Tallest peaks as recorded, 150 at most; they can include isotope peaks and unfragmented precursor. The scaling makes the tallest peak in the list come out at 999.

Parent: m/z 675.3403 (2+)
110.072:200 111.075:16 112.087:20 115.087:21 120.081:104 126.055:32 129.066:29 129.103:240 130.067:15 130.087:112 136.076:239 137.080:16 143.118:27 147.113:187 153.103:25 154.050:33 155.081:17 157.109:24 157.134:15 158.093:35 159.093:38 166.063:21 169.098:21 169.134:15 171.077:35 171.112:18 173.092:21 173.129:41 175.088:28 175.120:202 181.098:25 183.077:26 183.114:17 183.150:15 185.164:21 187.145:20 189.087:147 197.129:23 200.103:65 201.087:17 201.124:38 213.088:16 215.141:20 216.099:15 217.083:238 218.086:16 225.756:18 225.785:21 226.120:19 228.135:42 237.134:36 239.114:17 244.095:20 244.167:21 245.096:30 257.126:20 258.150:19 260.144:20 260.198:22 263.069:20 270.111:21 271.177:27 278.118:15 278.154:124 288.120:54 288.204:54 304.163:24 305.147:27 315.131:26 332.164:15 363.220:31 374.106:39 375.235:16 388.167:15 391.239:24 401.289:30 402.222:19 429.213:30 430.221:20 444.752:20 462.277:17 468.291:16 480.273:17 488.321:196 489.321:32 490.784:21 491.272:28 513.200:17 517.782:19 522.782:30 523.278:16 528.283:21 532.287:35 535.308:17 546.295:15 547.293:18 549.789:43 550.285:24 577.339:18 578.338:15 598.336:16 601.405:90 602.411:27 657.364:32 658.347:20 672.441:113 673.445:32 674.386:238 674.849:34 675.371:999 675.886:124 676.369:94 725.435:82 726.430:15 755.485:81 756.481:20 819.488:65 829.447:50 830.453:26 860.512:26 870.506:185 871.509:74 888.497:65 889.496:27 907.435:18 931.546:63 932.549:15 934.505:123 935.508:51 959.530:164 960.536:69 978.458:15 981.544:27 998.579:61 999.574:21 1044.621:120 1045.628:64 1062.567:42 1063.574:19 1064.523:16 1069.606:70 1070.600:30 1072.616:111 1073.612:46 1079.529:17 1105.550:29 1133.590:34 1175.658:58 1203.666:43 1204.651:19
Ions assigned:
y1 +R 175.120
y2 +L 288.204
y3 +I 401.289
y4 +S 488.321
y5 +I 601.405
y6 +A 672.441
y8 +DM[Oxidation] 934.505
y9 +Q 1062.567
b2 +SE 217.083
b3 +A 288.120
y1-H2O 157.109
y1-NH3 158.093
y2-NH3 271.177
y7-CH4SO 755.485
y8-CH4SO 870.506
y9-H2O^2 522.782
y10-CH4SO 1069.606
b3-H2O 270.111
b5-H2O 513.200
a2 189.087
internal-AQD 315.131
internal-M[Oxidation]AI 332.164
imm. R-NH3 112.087
b2 M+1 218.086
y4 M+1 489.321
y5 M+1 602.411
y6 M+1 673.445
y8-CH4SO M+1 871.509
y8 M+1 935.508
y9 M+1 1063.574
y10-CH4SO M+1 1070.600
Likeliest peptide: SEAQDM[Oxidation]AISILR
Certainty: 99%
Modified residues: oxidation on M6 | Elemental formula: C55H96N16O21S | Mass error: +0.3 ppm | Share of listed intensity explained: 26% | Cleavages seen: 9 of 11 | Observed mass: 1348.666 Da | Residues whose order the peaks leave open: S1-E2, D5-M6

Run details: Digestion was done with trypsin. Fragment ions were generated by HCD.